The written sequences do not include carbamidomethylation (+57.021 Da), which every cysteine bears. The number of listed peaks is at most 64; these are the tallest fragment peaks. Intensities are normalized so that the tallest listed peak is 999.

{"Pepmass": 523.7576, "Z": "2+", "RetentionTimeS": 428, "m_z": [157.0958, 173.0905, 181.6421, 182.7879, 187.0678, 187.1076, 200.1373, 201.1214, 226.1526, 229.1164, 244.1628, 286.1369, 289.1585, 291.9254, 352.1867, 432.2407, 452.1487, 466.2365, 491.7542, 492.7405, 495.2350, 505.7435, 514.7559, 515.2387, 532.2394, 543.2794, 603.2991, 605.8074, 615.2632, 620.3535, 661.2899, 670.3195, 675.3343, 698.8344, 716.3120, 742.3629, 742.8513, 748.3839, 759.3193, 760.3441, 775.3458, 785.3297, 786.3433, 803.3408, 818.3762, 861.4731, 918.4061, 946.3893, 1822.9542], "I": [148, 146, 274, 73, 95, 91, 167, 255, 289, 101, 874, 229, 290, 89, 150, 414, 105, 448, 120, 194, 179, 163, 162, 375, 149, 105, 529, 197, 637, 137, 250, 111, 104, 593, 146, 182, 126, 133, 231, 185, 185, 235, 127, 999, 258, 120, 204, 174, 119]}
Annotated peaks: 244.1628 y2+ | 432.2407 y4+ | 352.1867 y6++ | 466.2365 y8++ | 229.1164 b2+ | 615.2632 b5+ | 716.3120 b6+ | 803.3408 b7+ | 226.1526 y2-H2O+ | 785.3297 b7-H2O+ | 201.1214 a2+ | 775.3458 a7+ | 514.7559 prec-H2O++ | 515.2387 prec-NH3++ | 286.1369 internal-TSP
Proposed peptide: DLDRDTSPK
ID confidence: 0.99
Mods: none | Chemical formula: C42H71N13O18 | Monoisotopic mass: 1045.5040 Da | Bonds covered: 6 of 8 | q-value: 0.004 | Species: Saccharomyces cerevisiae | Termini: one end was not made by the enzyme | Residues the ladder does not order: R4-D5, P8-K9

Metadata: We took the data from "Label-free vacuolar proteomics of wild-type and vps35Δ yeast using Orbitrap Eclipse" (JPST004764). The sample was prepared from Saccharomyces cerevisiae. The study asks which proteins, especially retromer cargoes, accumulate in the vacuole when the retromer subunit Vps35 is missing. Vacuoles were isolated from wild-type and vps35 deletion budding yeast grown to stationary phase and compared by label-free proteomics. Sample conditions: strain: BY4741; material: isolated vacuoles; genotype: vps35 deletion; time: stationary phase. Protein digestion was performed with trypsin. Instrument used: Orbitrap Eclipse. Fragmentation used: HCD.